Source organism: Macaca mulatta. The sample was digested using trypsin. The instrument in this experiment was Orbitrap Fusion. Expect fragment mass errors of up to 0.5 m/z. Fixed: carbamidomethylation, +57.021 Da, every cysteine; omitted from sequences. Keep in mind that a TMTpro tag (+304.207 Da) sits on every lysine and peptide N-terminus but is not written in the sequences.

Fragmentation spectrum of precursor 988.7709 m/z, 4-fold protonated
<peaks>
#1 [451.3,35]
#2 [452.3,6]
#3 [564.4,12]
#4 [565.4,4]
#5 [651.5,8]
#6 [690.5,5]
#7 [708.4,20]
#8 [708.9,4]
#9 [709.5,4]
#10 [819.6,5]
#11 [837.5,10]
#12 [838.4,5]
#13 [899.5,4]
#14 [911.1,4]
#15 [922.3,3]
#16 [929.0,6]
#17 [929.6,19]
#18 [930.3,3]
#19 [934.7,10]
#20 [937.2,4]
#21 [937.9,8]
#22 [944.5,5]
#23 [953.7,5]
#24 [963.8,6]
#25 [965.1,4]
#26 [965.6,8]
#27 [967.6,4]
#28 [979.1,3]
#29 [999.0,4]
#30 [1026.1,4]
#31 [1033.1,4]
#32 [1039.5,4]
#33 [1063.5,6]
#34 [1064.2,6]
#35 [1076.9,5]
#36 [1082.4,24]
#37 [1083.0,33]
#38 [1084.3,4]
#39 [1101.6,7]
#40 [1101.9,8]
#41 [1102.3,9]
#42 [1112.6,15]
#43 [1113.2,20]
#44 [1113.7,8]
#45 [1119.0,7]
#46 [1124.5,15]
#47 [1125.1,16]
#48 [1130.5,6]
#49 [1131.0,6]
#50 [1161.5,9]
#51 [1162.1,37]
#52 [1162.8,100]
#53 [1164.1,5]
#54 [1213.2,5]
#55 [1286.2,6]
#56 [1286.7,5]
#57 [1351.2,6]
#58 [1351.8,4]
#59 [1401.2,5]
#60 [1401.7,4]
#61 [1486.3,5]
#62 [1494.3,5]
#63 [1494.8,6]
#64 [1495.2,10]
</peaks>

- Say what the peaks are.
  {"451.3": "y1", "564.4": "y2", "651.5": "y3", "708.4": "y4", "837.5": "y5", "965.6": "y6", "979.1": "y14^2", "1161.5": "b8", "1112.6": "b14^2", "1162.1": "b15^2", "1286.2": "b17^2", "1401.2": "b19^2", "1494.3": "b20^2", "690.5": "y4-H2O", "819.6": "y5-H2O", "452.3": "y1 M+1", "565.4": "y2 M+1", "838.4": "y5 M+1"}

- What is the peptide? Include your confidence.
  1) MLLADQGQSWKEEVVTM[+15.9949]ETWQEGSLK - 95%

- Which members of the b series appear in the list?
  b8, b14, b15, b17, b19 and b20.

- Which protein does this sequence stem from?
  Glutathione S-transferase P (GSTP1, Q28514), residues 20 to 45 (shared; other genes: 1).

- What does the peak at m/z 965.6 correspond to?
  What appears at m/z 965.6 is y6, namely the last 6 residues (QEGSLK), charge 1+.